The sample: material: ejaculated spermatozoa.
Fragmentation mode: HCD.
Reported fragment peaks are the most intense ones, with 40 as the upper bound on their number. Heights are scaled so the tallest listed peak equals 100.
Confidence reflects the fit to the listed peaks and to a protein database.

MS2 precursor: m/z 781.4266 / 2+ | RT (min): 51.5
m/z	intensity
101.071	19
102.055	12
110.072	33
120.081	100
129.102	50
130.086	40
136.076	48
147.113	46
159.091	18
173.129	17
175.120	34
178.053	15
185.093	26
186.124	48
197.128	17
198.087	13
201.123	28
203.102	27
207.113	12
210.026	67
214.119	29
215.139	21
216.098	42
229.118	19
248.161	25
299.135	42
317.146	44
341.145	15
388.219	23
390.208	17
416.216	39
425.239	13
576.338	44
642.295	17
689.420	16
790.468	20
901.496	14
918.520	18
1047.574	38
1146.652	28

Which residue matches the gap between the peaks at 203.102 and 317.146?
Here the gap is 114.044, a match for asparagine (N) with its residue mass of 114.043.

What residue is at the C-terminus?
Lysine, written K.

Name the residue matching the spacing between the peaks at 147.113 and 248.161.
That is a gap of 101.048, so it matches threonine (T) (residue mass 101.048).

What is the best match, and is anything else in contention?
TTNVVEQTLSQLTK (very high, 99%)

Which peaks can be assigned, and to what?
- y1-H2O, 129.102
- y1, 147.113
- b3, 317.146
- y5, 576.338
- b3-H2O, 299.135
- y1-NH3, 130.086
- b4, 416.216
- y9, 1047.574
- y10, 1146.652
- b2, 203.102
- b2-H2O, 185.093
- y2, 248.161
- a4, 388.219
- y7, 790.468
- imm(Q), 101.071
- y8, 918.520
- y6, 689.420
- y8-NH3, 901.496
- imm(E), 102.055

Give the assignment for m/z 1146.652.
Peak at m/z 1146.652, assigned y10: the last 10 residues (VEQTLSQLTK), charge 1+.

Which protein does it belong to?
Dynein light chain Tctex-type 1 (DYNLT1, P63172), residues 43 to 56.

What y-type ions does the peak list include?
y1, y2, y5, y6, y7, y8, y9 and y10.